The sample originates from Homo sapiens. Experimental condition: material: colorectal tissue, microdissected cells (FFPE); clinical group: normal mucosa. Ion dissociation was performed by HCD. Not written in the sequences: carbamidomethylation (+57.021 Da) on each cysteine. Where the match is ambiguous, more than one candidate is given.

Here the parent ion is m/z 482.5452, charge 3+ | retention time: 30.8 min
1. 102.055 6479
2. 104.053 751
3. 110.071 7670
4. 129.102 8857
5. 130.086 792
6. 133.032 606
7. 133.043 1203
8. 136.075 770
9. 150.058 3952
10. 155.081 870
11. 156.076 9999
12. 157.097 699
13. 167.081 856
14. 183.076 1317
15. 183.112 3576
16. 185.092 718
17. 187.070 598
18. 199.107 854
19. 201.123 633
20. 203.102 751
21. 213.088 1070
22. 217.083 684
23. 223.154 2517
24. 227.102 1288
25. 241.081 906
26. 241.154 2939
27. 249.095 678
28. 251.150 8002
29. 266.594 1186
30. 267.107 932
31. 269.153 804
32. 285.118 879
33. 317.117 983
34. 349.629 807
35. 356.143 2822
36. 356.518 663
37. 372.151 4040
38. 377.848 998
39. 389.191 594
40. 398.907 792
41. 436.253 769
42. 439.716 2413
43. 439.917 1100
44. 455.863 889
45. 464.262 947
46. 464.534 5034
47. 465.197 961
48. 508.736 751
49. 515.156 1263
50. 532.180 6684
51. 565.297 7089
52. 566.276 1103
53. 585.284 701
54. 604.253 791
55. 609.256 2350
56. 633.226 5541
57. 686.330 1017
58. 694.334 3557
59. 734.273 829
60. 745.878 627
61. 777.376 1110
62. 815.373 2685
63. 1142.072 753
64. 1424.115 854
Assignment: EVKPEETTCSEH [near certain, 99%]
Mods: only the fixed ones
Elemental formula: C58H92N16O25S
Calculated monoisotopic mass: 1444.6140 Da
Intensity explained: 51%
Neutral mass: 1444.614 Da
Order not shown by the fragments: E1-V2, K3-E6
Assignments:
102.055 a1
110.071 imm. H
133.043 imm. C(cam)
156.076 y1
185.092 internal TT-H2O
199.107 internal PE-CO
201.123 a2
203.102 internal TT
217.083 internal SE
227.102 internal PE
266.594 y4²⁺
267.107 y2-H2O
285.118 y2
317.117 y5²⁺
356.143 internal PEE
372.151 y3
436.253 b4-H2O
532.180 y4
565.297 b5-H2O
566.276 b5-NH3
609.256 y10²⁺
633.226 y5
694.334 b6-H2O
734.273 y6